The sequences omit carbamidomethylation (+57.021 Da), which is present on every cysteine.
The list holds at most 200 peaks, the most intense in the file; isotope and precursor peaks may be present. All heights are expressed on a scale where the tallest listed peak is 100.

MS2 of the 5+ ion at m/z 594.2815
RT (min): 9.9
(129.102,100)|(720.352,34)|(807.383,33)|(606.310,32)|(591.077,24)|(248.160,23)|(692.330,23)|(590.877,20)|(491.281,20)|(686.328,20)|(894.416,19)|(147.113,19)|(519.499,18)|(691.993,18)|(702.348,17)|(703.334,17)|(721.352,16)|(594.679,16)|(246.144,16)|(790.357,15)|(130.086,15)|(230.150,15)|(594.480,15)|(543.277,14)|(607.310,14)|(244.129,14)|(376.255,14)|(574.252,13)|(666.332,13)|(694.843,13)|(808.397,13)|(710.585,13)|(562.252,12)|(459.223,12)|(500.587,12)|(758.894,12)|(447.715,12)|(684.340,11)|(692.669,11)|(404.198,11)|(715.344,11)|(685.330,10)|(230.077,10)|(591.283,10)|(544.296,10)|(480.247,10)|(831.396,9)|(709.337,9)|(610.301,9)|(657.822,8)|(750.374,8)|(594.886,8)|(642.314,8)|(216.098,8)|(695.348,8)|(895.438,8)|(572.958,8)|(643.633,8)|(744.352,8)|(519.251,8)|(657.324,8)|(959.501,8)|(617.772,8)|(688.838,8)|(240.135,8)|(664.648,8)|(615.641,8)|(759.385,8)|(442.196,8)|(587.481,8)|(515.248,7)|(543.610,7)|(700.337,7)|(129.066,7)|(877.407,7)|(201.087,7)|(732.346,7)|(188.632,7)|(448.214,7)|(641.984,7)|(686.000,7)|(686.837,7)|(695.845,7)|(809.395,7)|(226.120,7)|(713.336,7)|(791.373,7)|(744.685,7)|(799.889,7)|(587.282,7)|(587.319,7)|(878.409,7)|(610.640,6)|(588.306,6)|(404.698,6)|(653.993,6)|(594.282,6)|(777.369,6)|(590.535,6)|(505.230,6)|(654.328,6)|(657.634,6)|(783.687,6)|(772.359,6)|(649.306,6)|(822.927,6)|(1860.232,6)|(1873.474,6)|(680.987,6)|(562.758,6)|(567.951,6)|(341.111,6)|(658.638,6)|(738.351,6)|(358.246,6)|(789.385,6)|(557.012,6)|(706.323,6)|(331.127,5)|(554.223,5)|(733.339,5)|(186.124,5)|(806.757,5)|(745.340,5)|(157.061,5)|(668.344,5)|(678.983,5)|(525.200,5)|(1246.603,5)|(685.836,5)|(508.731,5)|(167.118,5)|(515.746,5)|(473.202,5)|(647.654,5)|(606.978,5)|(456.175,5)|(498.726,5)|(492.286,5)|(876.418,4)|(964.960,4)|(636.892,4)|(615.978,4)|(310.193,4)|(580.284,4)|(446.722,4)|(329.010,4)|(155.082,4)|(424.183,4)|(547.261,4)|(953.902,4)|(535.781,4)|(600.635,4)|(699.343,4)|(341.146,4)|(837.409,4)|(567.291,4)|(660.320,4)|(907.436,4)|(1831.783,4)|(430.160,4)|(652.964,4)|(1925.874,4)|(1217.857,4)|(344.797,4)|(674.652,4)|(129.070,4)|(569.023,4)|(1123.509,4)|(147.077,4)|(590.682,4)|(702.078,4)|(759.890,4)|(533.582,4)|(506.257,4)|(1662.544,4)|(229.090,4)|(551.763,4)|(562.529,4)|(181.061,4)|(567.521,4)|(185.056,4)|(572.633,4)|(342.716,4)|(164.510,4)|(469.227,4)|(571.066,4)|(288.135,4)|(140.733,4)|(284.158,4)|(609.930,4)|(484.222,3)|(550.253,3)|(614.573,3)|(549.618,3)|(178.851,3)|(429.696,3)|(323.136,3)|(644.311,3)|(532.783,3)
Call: KTNDKDEKKEDGKQAENDSSNDDKTK
Probability correct: 0.99
Chemical formula: C117H195N37O53 | Error: +0.3 ppm | Explained intensity: 58% | From protein: Serrate RNA effector molecule homolog (SRRT, Q9BXP5) | Location: 301-326
Peak identities: y1 at 147.11; y2 at 248.16; y3 at 376.26; y3 2+ at 188.63; y4 at 491.28; y4 2+ at 246.14; y5 at 606.31; y6 at 720.35; y7 at 807.38; y7 2+ at 404.20; y8 at 894.42; y8 2+ at 447.72; y9 2+ at 505.23; y10 at 1123.51; y10 2+ at 562.25; y14 2+ at 790.36; b2 at 230.15; b4 at 459.22; b5 at 587.32; b6 at 702.35; b7 at 831.40; b8 at 959.50; b8 2+ at 480.25; b9 2+ at 544.30; b11 2+ at 666.33; b12 2+ at 694.84; b13 2+ at 758.89; b13 3+ at 506.26; b14 2+ at 822.93; b15 3+ at 572.63; b16 3+ at 615.64; b18 3+ at 691.99; y1-H2O at 129.10; y1-NH3 at 130.09; y3-H2O at 358.25; y5-H2O at 588.31; y6-NH3 at 703.33; y7-H2O at 789.39; y8-H2O at 876.42; y8-NH3 at 877.41; y11-H2O 2+ at 617.77; y22-NH3 2+ at 1246.60; b4-NH3 at 442.20; b6-H2O at 684.34; b6-NH3 at 685.33; b9-NH3 2+ at 535.78; b11-H2O 2+ at 657.32; b11-NH3 2+ at 657.82; b12-NH3 2+ at 686.33; b13-NH3 2+ at 750.37; precursor-H2O 5+ at 590.68; precursor-NH3 5+ at 590.88; precursor 5+ at 594.28; internal-GK at 186.12; internal-AE at 201.09; internal-TN at 216.10; internal-ND at 230.08; internal-DK at 244.13; internal-TND at 331.13; internal-AEND at 430.16; internal-NDKD at 473.20; y7 2+ 13C at 404.70; y8 2+ 13C at 448.21; y4 13C at 492.29; y10 2+ 13C at 562.76; precursor-NH3 5+ 13C at 591.08; precursor-NH3 5+ 13C2 at 591.28; precursor 5+ 13C at 594.48; precursor 5+ 13C2 at 594.68; y5 13C at 607.31; b16 3+ 13C at 615.98; b18 3+ 13C at 692.33; b18 3+ 13C2 at 692.67; b12 2+ 13C at 695.35; b12 2+ 13C2 at 695.85; y6 13C at 721.35; y8-NH3 13C at 878.41

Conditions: This sample is of Homo sapiens origin. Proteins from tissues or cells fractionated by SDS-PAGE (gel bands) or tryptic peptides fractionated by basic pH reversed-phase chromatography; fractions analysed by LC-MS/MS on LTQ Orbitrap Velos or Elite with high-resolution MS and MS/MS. Sample details: clinical group: histologically normal; time: fetal; material: gut; extract: basic reversed-phase peptide fractionation; method: basic reversed-phase fractionation, LTQ Orbitrap Elite; fraction: 20. Enzyme: trypsin. Which fragmentation method? HCD.